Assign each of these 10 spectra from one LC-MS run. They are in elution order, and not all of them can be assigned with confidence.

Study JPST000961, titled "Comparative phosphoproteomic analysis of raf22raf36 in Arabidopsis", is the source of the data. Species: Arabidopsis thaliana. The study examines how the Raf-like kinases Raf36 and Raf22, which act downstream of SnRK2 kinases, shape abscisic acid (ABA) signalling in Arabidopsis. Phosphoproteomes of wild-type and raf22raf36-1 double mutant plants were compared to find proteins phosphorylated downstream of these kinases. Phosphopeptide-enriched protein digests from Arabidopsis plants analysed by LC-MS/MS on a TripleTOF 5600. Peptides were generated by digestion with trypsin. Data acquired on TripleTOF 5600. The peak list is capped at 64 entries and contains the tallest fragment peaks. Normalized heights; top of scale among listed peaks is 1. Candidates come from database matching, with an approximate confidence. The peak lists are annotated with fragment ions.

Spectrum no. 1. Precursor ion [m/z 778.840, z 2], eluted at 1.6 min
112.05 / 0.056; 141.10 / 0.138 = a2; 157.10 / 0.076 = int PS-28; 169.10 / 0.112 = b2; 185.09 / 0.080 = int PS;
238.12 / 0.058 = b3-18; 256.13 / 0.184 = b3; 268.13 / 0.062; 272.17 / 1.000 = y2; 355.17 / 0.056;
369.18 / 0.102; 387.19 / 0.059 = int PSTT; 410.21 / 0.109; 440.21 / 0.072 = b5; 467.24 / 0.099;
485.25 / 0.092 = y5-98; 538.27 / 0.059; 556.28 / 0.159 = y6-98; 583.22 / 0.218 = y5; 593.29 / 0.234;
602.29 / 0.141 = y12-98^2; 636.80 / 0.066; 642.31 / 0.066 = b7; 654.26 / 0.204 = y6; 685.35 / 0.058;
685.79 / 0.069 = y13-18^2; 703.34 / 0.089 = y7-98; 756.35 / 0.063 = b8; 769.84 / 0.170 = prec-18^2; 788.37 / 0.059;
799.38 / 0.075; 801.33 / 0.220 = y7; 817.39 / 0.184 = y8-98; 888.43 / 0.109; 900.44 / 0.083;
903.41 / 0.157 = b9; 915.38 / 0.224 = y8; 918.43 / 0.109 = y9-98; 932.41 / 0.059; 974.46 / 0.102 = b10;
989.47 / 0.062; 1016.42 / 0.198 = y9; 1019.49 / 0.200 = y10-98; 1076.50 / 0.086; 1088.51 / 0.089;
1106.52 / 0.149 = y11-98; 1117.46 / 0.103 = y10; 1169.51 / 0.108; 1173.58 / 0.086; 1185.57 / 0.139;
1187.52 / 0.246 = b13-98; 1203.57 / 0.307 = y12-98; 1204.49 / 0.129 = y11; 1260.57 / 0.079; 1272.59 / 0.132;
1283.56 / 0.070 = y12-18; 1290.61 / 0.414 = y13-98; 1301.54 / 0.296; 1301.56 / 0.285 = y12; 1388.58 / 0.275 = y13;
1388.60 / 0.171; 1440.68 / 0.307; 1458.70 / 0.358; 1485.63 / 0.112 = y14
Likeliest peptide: APSPSTTNFAGSS(+79.97)PR
Assignment confidence: 95%

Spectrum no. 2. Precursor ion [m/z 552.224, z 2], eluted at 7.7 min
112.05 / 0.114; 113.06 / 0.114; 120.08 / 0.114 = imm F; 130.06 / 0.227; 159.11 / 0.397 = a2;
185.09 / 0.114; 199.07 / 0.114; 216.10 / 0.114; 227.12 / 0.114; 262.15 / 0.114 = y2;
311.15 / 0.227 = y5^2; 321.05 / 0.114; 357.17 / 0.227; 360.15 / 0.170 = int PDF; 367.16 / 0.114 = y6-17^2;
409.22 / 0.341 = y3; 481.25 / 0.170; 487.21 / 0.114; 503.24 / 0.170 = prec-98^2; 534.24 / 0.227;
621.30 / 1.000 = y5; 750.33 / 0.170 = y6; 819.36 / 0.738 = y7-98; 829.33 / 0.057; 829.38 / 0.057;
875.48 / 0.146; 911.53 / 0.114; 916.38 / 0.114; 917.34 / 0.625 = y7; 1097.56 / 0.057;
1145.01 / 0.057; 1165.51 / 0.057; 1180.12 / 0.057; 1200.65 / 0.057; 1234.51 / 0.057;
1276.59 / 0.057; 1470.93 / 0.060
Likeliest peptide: SVS(+79.97)EPDFSR
Assignment confidence: 99%

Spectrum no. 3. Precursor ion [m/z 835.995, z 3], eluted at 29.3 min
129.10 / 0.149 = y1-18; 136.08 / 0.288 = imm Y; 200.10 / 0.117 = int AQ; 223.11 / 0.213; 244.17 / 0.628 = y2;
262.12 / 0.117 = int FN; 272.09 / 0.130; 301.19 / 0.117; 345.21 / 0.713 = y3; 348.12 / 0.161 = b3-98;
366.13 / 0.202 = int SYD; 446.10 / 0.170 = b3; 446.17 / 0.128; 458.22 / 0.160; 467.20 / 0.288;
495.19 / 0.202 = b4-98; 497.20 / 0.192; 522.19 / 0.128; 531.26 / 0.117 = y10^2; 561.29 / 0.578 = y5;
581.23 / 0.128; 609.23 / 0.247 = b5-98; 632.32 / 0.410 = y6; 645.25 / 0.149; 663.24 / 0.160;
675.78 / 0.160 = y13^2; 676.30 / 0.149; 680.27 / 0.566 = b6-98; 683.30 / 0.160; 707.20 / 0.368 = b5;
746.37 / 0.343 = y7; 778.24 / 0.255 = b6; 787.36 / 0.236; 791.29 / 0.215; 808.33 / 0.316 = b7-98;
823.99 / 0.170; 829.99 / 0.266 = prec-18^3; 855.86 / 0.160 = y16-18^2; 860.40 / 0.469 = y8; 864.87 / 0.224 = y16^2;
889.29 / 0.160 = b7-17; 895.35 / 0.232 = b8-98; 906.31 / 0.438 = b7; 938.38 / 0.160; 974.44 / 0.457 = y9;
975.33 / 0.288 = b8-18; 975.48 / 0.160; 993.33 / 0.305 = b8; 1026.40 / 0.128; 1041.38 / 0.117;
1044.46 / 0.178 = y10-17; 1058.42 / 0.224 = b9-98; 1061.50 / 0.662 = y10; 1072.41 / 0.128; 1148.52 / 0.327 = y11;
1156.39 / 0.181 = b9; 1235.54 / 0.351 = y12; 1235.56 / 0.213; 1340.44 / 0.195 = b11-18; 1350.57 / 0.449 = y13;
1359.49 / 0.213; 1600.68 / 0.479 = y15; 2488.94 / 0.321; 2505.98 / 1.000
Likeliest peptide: YDS(+79.97)FNAQSYDSSSNNNASETPK
Assignment confidence: 99%

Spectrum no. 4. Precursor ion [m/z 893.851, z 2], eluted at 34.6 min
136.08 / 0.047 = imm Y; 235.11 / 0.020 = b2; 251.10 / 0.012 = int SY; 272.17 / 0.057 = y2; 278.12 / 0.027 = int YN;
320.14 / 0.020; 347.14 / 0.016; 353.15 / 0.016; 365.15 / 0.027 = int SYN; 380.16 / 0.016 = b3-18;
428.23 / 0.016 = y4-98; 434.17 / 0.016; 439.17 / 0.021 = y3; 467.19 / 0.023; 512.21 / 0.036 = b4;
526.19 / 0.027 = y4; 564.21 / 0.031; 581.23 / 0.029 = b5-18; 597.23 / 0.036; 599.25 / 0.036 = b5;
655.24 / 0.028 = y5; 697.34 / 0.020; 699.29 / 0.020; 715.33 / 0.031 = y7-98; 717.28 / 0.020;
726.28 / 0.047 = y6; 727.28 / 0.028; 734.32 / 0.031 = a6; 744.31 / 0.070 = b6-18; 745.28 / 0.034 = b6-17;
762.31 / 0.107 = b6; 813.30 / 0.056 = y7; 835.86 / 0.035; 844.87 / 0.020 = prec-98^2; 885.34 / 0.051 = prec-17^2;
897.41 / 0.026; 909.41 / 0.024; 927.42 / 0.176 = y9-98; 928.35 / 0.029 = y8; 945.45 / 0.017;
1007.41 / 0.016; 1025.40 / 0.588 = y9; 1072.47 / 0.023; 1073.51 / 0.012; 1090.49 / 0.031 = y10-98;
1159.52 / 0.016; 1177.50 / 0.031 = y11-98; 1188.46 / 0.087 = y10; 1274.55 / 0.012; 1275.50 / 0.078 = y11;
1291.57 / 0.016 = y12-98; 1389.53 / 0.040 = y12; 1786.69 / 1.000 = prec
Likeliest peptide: FSYNSYPDSAESS(+79.97)PR
Assignment confidence: 95%

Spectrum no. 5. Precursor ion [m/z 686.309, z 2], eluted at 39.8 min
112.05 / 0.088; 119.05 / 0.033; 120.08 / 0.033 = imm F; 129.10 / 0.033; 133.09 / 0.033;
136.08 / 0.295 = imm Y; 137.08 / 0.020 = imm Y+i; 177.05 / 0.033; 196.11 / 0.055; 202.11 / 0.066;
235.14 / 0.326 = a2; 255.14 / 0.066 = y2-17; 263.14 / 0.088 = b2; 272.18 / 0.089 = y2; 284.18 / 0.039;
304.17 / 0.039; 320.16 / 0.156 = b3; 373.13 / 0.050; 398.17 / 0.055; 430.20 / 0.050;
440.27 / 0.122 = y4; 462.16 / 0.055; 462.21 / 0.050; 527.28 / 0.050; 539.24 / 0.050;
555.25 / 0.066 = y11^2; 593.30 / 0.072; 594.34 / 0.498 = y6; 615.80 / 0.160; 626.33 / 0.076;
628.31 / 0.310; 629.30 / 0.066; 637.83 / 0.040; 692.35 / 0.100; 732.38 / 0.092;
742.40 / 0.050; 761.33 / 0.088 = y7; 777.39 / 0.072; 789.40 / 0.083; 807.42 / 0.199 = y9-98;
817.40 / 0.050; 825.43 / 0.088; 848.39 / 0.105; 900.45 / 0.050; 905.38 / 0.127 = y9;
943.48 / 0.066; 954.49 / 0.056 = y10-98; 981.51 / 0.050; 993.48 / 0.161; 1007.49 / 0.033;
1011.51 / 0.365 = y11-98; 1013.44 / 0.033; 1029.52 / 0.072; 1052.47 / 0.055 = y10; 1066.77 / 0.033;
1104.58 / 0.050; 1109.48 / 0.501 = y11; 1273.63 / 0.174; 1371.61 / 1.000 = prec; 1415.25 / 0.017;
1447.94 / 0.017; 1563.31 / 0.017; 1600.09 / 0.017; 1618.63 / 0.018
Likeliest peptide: YVGFGSS(+79.97)PGPAPR
Assignment confidence: 95%

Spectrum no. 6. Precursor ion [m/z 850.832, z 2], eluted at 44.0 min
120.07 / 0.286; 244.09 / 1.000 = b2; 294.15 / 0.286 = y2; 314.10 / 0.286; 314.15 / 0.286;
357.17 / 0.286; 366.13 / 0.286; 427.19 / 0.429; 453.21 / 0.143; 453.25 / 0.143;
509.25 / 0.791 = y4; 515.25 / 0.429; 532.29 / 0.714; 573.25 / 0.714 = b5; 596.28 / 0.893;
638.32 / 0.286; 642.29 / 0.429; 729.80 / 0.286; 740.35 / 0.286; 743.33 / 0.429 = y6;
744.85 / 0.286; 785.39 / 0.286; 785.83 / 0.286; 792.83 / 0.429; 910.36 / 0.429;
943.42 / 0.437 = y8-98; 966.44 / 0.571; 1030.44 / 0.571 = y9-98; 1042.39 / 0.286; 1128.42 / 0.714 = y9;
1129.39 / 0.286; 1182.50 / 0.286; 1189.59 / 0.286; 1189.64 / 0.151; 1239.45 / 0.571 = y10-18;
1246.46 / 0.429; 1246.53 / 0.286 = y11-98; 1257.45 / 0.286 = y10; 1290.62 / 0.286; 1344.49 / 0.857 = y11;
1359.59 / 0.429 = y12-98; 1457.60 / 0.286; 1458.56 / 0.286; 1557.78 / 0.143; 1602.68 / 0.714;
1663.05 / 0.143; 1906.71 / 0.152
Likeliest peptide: DQLSESMS(+79.97)FSSQM(+15.99)K
Assignment confidence: 85%
Other possibilities: DQLSES(+79.97)MSFSSQM(+15.99)K (10%)
The site of the modification is ambiguous.

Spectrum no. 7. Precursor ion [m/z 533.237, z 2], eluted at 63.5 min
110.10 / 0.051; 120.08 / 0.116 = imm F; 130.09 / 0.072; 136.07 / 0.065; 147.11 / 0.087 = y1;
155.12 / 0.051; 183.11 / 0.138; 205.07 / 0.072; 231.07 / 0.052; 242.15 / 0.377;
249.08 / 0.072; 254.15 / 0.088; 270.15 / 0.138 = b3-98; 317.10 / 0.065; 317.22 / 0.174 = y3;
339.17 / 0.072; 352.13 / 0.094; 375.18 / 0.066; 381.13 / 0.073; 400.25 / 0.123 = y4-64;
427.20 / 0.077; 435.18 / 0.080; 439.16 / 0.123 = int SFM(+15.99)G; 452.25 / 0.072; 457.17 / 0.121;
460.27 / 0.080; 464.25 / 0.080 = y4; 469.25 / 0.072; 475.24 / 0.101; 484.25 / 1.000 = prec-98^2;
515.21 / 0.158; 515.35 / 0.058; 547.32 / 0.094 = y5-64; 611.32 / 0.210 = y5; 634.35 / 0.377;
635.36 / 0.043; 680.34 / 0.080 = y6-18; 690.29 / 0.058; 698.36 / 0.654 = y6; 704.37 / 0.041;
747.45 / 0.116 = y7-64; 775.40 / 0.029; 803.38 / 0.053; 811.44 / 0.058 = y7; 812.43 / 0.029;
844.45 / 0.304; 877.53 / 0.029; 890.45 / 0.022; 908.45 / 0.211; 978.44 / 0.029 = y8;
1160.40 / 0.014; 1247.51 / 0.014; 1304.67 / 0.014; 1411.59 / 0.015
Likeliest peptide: SS(+79.97)LSFM(+15.99)GIK
Assignment confidence: 65%
Other possibilities: S(+79.97)SLSFM(+15.99)GIK (35%)
The site of the modification is ambiguous.

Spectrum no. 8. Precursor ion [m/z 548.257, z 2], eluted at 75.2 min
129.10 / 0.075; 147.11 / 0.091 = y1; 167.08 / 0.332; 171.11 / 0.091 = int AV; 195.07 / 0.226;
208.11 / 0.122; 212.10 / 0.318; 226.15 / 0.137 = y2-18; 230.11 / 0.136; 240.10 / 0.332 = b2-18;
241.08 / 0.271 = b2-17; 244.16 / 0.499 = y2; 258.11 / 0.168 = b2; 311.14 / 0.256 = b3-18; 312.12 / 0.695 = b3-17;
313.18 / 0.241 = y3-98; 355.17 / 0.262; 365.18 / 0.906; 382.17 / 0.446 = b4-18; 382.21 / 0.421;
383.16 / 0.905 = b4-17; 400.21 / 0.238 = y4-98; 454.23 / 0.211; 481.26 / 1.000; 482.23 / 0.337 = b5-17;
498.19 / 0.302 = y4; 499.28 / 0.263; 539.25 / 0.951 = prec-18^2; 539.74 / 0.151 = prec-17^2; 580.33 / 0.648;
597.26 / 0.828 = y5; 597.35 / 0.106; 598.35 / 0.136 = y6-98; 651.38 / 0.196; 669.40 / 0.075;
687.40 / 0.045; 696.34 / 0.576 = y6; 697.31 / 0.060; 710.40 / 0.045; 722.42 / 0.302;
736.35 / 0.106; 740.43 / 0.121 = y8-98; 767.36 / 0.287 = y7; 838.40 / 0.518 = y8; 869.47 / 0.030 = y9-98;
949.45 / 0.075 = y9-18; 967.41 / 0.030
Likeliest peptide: QEAAVVSS(+79.97)PK
Assignment confidence: 99%

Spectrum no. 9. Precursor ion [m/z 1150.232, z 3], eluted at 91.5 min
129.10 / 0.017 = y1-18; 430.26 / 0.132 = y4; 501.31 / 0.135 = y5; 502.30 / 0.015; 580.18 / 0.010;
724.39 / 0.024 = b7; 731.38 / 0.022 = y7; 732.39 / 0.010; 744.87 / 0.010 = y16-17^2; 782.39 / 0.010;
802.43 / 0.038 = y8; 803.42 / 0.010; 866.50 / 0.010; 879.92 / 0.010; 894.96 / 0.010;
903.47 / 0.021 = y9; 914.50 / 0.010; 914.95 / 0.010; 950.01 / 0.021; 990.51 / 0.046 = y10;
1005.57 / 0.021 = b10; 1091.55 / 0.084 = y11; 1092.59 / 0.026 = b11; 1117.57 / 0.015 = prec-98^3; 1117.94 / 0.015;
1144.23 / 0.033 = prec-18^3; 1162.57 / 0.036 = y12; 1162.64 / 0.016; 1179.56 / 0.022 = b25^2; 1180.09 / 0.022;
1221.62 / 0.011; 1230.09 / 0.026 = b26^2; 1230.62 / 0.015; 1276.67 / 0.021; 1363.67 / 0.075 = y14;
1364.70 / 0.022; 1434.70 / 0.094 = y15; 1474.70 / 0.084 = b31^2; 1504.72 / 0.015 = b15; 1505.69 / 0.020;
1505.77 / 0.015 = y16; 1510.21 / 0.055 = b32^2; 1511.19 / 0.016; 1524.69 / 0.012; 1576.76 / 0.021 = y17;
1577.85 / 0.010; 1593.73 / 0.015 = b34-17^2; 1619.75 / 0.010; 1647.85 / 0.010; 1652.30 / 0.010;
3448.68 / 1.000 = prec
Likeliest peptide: GKPLEQAPLASSSS(+79.97)APSLAAAASNATSTATEAPSVK
Assignment confidence: 25%
Other possibilities: GKPLEQAPLASSSSAPS(+79.97)LAAAASNATSTATEAPSVK (20%); GKPLEQAPLASS(+79.97)SSAPSLAAAASNATSTATEAPSVK (20%); GKPLEQAPLASSS(+79.97)SAPSLAAAASNATSTATEAPSVK (20%)
The site of the modification is ambiguous.

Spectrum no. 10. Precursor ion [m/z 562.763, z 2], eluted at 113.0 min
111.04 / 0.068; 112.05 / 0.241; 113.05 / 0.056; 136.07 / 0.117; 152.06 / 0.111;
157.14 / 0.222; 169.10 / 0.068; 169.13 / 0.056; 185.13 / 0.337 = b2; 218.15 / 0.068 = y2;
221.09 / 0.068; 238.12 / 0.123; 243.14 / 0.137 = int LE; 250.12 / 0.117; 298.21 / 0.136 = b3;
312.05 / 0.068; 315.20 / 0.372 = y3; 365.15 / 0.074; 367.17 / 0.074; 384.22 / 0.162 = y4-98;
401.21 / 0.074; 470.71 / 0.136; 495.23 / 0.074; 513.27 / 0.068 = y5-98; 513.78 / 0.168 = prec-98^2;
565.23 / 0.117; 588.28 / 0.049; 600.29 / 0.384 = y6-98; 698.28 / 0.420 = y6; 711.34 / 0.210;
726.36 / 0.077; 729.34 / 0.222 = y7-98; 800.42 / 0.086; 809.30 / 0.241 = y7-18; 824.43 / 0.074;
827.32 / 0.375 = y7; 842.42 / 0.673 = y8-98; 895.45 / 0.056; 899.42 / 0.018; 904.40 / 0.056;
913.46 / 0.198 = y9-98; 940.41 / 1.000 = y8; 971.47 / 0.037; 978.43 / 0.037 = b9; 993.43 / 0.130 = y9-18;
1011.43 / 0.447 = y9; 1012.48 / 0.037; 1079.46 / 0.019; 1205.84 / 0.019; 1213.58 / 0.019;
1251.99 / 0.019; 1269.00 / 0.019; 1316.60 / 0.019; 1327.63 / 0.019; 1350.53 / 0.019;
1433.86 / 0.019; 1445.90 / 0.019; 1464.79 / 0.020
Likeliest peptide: IALESES(+79.97)PAK
Assignment confidence: 99%